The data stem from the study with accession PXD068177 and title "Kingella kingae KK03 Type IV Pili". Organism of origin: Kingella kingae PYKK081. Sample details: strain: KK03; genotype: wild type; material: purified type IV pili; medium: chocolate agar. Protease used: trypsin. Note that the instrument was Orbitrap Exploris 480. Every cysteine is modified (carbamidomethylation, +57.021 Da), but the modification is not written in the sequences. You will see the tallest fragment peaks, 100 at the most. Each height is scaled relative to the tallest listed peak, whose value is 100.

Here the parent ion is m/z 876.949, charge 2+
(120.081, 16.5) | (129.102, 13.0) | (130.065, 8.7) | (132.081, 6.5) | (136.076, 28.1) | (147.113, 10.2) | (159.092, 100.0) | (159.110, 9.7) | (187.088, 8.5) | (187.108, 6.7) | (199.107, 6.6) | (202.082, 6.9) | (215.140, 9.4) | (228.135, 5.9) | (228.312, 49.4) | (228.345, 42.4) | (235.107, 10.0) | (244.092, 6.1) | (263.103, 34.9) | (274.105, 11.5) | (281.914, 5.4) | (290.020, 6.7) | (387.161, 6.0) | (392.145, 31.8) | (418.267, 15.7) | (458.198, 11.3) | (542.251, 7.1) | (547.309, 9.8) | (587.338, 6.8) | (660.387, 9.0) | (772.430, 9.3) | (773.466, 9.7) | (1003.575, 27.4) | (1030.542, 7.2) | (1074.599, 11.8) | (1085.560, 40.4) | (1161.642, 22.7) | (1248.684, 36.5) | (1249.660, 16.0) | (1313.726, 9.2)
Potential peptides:
  FDELSSATELLETGIK (0.99)
Modifications: none | Formula: C77H125N17O29 | Theoretical neutral mass: 1751.8829 Da | Bonds covered: 11 of 15 | From protein: ATP synthase subunit beta (atpD, A0AAX2J0R8) | Taxon: Kingella kingae | Measured neutral mass: 1751.883 Da
Assigned peaks:
120.081 imm F
129.102 y1-H2O
147.113 y1
235.107 a2
263.103 b2
392.145 b3
418.267 y4
547.309 y5
660.387 y6
773.466 y7
1003.575 y9
1074.599 y10
1161.642 y11
1248.684 y12